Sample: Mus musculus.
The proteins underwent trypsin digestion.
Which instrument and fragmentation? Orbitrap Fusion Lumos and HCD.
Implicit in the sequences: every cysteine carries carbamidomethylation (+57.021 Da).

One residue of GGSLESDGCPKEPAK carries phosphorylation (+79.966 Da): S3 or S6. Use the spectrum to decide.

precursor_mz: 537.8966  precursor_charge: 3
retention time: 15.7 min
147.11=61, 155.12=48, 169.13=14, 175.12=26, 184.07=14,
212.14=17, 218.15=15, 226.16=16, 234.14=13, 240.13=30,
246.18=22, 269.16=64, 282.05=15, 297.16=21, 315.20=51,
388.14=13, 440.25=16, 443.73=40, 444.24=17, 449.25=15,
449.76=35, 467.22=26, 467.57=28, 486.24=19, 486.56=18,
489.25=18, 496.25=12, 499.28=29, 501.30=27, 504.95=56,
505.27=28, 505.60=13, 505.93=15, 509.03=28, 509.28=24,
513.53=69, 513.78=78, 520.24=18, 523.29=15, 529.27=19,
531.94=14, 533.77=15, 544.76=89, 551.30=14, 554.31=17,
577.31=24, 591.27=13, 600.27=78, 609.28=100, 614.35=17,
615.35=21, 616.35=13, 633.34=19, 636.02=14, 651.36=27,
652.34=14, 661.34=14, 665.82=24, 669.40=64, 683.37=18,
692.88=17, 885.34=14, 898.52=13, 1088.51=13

The residue carrying it is S3: GGS[Phospho]LESDGCPKEPAK. The ions y(10)^2 at 544.76, y(11)^2 at 609.28 and y(12)^2 at 665.82 fit S3 and not S6.

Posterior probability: 99%
Matched peaks:
609.28 y(11)^2
544.76 y(10)^2
600.27 y(11)-H2O^2
669.40 y(6)
147.11 y(1)
315.20 y(3)
443.73 y(8)^2
665.82 y(12)^2
297.16 b(4)-H3PO4
218.15 y(2)
282.05 b(3)
523.29 internal PKEPA
184.07 b(3)-H3PO4
1088.51 y(10)